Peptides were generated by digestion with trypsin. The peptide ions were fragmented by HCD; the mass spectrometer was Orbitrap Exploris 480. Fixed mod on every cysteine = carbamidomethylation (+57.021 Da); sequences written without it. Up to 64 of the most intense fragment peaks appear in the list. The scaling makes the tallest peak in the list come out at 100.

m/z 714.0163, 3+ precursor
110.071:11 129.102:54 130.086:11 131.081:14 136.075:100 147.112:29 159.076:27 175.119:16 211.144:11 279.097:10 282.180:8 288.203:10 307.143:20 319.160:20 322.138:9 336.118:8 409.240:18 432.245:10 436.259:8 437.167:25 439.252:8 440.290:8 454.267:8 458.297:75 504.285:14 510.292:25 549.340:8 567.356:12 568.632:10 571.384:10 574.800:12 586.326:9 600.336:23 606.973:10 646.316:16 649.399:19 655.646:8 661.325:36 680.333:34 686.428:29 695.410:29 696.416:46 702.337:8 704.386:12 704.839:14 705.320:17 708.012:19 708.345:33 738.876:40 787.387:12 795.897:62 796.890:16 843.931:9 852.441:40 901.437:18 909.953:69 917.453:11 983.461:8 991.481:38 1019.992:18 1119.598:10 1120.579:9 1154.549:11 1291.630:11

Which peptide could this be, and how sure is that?
- TGYDLNGKSEEEIRQICK, 99%

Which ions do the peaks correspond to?
y1-H2O	129.102
y1-NH3	130.086
a2	131.081
imm(Y)	136.075
y1	147.112
b2	159.076
internal YD	279.097
y2	307.143
b3	322.138
internal GYD	336.118
y6 2+	409.240
b4	437.167
y15 3+	606.973
y10 2+	646.316
y16 3+	661.325
y17 3+	680.333
y5	704.386
precursor-H2O 3+	708.012
precursor-NH3 3+	708.345
y12 2+	738.876
y13-NH3 2+	787.387
y13 2+	795.897
b14 2+	796.890
y14-NH3 2+	843.931
y14 2+	852.441
y15-NH3 2+	901.437
y15 2+	909.953
b16 2+	917.453
y16 2+	991.481
y17 2+	1019.992
y10	1291.630